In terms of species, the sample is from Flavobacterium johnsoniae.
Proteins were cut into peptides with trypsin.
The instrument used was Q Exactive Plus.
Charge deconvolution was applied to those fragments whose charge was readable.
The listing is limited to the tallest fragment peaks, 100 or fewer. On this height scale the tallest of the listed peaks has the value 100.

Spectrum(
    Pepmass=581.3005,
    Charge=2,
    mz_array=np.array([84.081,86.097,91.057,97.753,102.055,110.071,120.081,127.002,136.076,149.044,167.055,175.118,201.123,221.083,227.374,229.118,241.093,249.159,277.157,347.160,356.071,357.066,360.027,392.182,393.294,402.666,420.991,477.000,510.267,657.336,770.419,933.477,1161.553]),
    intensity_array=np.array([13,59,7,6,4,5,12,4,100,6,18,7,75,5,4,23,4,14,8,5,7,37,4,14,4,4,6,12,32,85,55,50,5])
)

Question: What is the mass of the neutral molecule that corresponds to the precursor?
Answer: Take the m/z, subtract 1.00728, multiply what remains by 2, and you get 1160.586 Da.

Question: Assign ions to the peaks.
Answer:
ion	m/z
L/I immonium	86.097
F immonium	120.081
Y immonium	136.076
y1	175.118
a2	201.123
b2	229.118
LY-CO internal	249.159
LY internal	277.157
b3	392.182
y4	510.267
y5	657.336
y6	770.419
y7	933.477

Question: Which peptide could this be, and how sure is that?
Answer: DLYLFTSFR 99%